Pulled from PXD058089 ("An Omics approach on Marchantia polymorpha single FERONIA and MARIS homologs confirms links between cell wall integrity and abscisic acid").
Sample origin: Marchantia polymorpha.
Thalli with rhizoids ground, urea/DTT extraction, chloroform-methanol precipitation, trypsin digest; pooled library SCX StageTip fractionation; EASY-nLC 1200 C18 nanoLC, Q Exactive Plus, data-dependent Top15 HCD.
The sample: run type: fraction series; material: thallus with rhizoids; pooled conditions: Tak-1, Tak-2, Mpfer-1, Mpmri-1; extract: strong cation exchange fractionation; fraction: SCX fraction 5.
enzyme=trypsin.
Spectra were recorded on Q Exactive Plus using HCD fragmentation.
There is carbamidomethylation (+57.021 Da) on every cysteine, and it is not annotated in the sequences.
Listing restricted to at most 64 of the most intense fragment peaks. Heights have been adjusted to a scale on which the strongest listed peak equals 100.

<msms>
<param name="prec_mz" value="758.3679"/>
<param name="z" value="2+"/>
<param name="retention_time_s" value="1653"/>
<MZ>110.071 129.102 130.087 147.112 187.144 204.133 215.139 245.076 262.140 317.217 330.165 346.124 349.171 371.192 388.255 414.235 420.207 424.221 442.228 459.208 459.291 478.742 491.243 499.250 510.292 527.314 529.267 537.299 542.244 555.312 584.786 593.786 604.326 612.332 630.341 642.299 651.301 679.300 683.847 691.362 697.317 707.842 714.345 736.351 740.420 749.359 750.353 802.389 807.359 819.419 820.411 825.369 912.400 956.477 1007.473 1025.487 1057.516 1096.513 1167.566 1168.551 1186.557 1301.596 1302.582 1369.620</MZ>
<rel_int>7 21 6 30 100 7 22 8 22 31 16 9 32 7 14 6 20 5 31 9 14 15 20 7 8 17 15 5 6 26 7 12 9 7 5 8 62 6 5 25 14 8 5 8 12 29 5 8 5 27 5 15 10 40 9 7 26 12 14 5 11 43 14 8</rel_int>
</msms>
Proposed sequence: TIDETHQSLAASDK (99%)
Modifications: none | Molecular formula: C62H102N18O26 | Theoretical neutral mass: 1514.7213 Da | Precursor error: -0.0 ppm | Intensity explained: 76% | Source protein: Methyltransferase (AXG93_3791s1070, A0A176WNM5) | Precursor neutral mass: 1514.721 Da | Residues whose order the peaks leave open: none
Ion assignments:
| m/z | ion |
|---|---|
| 110.071 | imm(H) |
| 129.102 | y1-H2O |
| 130.087 | y1-NH3 |
| 147.112 | y1 |
| 187.144 | a2 |
| 215.139 | b2 |
| 245.076 | int DE |
| 262.140 | y2 |
| 330.165 | b3 |
| 346.124 | int DET |
| 349.171 | y3 |
| 420.207 | y4 |
| 459.208 | b4 |
| 478.742 | y9++ |
| 491.243 | y5 |
| 529.267 | y10++ |
| 542.244 | b5-H2O |
| 584.786 | y11-H2O++ |
| 593.786 | y11++ |
| 604.326 | y6 |
| 642.299 | y12-H2O++ |
| 651.301 | y12++ |
| 679.300 | b6-H2O |
| 691.362 | y7 |
| 697.317 | b6 |
| 707.842 | y13++ |
| 749.359 | prec-H2O++ |
| 802.389 | y8-NH3 |
| 807.359 | b7-H2O |
| 819.419 | y8 |
| 825.369 | b7 |
| 912.400 | b8 |
| 956.477 | y9 |
| 1007.473 | b9-H2O |
| 1025.487 | b9 |
| 1057.516 | y10 |
| 1096.513 | b10 |
| 1167.566 | b11 |
| 1168.551 | y11-H2O |
| 1186.557 | y11 |
| 1301.596 | y12 |
| 1369.620 | b13 |